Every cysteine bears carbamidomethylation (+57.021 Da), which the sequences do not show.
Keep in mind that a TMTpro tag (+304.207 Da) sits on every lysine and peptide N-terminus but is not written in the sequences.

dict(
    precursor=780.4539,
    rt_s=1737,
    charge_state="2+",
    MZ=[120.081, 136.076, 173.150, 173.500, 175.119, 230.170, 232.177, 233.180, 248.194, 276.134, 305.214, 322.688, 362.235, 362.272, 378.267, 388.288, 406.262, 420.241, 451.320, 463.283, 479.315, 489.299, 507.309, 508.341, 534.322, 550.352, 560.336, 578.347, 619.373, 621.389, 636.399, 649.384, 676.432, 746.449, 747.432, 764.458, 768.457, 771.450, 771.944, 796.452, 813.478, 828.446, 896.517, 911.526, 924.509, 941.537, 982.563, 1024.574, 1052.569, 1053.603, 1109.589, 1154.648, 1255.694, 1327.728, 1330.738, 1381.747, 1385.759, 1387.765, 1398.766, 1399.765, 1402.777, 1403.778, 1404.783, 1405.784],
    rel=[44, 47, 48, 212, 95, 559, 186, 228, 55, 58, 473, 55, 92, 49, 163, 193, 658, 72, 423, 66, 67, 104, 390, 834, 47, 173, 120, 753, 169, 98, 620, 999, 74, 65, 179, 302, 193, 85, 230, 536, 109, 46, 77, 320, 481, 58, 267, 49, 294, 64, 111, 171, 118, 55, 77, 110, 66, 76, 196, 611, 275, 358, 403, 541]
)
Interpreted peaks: {"y1": 451.320, "y2": 508.341, "y3": 636.399, "y4": 764.458, "y5": 911.526, "y6": 982.563, "y7": 1053.603, "y8": 1154.648, "b1": 406.262, "b2": 507.309, "b3": 578.347, "b4": 649.384, "b5": 796.452, "b6": 924.509, "b7": 1052.569, "b8": 1109.589, "y3-NH3": 619.373, "y4-H2O": 746.449, "y4-NH3": 747.432, "b2-H2O": 489.299, "b3-H2O": 560.336, "a1": 378.267, "a2": 479.315, "a3": 550.352, "a4": 621.389, "a5": 768.457, "a6": 896.517, "a7": 1024.574, "p-H2O 2+": 771.450, "p-NH3 2+": 771.944, "internal-FQ": 276.134, "immonium F": 120.081, "intact tag": 305.214}
Putative IDs:
* TTAAFQQGK (99%)
Chemical formula: C57[13C]14H116N14[15N]4O20
Mass error: -2.0 ppm
Backbone bonds with an ion: 8 of 8
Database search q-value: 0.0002
Protein's organism: Rattus norvegicus
Stretches of unproven order: none

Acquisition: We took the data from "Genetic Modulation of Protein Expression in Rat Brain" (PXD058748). The analysed material came from Rattus norvegicus. Sample conditions: material: whole brain. The digestion used trypsin. Data were collected with HCD fragmentation on Orbitrap Fusion.